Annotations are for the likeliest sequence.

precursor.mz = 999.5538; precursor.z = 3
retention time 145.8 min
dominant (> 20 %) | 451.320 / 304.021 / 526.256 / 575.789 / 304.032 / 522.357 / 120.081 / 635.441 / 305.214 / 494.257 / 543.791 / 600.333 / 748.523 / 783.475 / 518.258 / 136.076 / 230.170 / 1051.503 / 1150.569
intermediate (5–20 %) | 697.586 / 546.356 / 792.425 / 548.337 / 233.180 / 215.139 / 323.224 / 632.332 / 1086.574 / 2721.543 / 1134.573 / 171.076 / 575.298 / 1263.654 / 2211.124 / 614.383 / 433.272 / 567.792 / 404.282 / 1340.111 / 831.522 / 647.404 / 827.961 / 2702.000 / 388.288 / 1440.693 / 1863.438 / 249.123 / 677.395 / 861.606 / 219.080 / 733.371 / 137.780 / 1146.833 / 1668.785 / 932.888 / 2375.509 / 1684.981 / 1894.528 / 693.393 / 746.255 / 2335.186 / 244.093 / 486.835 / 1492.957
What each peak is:
* 451.320 = y1
* 522.357 = y2
* 120.081 = imm(F)
* 635.441 = y3
* 305.214 = whole tag
* 748.523 = y4
* 136.076 = imm(Y)
* 1051.503 = b6
* 1150.569 = b7
* 546.356 = b2
* 1086.574 = b7-CH4SO
* 1263.654 = b8
* 433.272 = b1
* 861.606 = y5
* 693.393 = b3
Candidate peptides:
1) [+304.2071]-QLM[+15.9949]DNEVLMAFTSYATIILAK[+304.2071] - 0.99
Calculated monoisotopic mass: 2995.6259 Da
Backbone bonds with an ion: 11 of 20
Organism: Rattus norvegicus
Observed mass: 2995.640 Da
Residues the ladder does not order: D4-E6, M9-T16

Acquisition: Sample origin: Rattus norvegicus. Experimental condition: strain: Wistar (RjHan:WI), male; material: liver; fraction: 1. Digestion: trypsin. Which instrument and fragmentation? Q Exactive HF and HCD.